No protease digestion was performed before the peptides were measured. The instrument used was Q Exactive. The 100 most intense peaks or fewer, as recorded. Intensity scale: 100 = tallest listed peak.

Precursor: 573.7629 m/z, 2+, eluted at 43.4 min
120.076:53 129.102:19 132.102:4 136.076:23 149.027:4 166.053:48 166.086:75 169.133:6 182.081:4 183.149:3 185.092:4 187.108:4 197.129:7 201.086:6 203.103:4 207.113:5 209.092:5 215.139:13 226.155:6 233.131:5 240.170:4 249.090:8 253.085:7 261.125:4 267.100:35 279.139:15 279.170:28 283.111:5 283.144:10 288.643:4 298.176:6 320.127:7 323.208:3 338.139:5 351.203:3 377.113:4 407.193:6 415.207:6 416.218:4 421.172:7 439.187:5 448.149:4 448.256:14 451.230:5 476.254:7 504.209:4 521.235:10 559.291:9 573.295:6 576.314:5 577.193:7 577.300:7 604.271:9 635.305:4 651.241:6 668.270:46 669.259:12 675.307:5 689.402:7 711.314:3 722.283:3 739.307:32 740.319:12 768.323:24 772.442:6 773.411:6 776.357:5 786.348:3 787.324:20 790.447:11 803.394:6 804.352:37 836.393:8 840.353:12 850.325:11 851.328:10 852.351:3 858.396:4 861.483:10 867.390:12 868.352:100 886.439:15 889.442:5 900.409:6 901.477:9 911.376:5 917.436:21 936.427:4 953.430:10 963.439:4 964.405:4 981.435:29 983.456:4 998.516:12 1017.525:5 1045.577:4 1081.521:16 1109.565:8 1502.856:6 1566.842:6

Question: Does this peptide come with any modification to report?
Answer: Yes, the peptide has oxidation on M5.

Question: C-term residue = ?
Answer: Phenylalanine, i.e. F.

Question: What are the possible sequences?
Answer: KYDNM[Oxidation]AELF, secure

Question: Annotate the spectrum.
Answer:
- 868.352: b7
- 166.086: y1
- 668.270: b5
- 804.352: b7-CH4SO
- 739.307: b6
- 981.435: b8
- 279.170: y2
- 136.076: imm. Y
- 917.436: b8-CH4SO
- 840.353: a7
- 521.235: b4
- 604.271: b5-CH4SO
- 651.241: b5-NH3
- 407.193: b3
- 675.307: b6-CH4SO
- 964.405: b8-NH3
- 504.209: b4-NH3
- 448.149: DNM[Oxidation]A internal
- 377.113: DNM[Oxidation] internal
- 722.283: b6-NH3
- 711.314: a6